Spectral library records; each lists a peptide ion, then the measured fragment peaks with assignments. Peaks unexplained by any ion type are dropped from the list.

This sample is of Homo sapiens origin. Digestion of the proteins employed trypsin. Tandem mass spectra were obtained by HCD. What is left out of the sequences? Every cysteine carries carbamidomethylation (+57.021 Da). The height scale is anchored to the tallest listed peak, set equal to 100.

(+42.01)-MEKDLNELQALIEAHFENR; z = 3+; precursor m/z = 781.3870
175.119	50	y1
200.103	18	int. QA
228.134	14	int. LN
242.149	20	int. LQ
244.093	15	int. NE
275.107	22	a2
289.163	33	y2
313.187	15	int. LQA
351.670	14	y5++
357.177	16	int. LNE
418.203	17	y3
451.700	42	b7++
508.242	35	b8++
546.224	15	b4
548.244	16	y4-NH3
565.272	67	y4
572.270	38	b9++
659.305	21	b5
685.310	19	y5-NH3
702.331	73	y5
773.370	96	y6
1128.582	91	y9
1199.617	100	y10
Confidence: high

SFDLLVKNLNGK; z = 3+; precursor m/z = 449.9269
120.081	38	immonium F
129.102	24	y1-H2O
130.086	6	y1-NH3
147.113	5	y1
201.123	33	int. DL-CO
204.133	7	y2
207.112	100	a2
229.118	15	int. DL
235.107	9	b2
263.103	5	int. FD
318.176	6	y3
337.201	5	y6++
342.202	10	int. DLL
350.135	7	b3
376.188	4	int. FDL
386.736	6	y7++
443.278	12	y8++
499.821	11	y9++
545.306	12	y5
548.822	4	y10-NH3++
557.334	38	y10++
630.869	11	y11++
656.369	4	y6-NH3
673.397	22	y6
755.440	4	y7-NH3
772.468	16	y7
885.548	5	y8
886.548	5	y8 13C
Confidence: high